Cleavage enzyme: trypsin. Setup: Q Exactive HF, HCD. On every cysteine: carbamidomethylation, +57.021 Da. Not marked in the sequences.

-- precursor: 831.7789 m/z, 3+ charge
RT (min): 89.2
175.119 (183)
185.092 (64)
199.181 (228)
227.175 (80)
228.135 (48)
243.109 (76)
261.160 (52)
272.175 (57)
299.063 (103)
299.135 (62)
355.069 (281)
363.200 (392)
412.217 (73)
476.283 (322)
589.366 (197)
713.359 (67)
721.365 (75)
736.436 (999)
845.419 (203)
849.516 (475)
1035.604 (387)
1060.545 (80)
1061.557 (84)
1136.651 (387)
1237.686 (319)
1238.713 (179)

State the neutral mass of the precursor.
Subtract 1.00728 from the m/z and multiply the result by 3: 2492.315 Da.

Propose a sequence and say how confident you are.
LINQFNDPSNLTTWLFLLSTR
Match confidence: near certain, 99%
Also possible: -

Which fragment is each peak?
175.12	y1 +R
363.20	y3 +ST
476.28	y4 +L
589.37	y5 +L
736.44	y6 +F
849.52	y7 +L
1035.60	y8 +W
1136.65	y9 +T
1237.69	y10 +T
227.18	b2 +LI
845.42	b7
713.36	b6-NH3
199.18	a2
185.09	internal-PS
228.14	internal-IN
243.11	internal-NQ
261.16	internal-LF
299.14	internal-PSN
412.22	internal-PSNL

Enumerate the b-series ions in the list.
b2 and b7.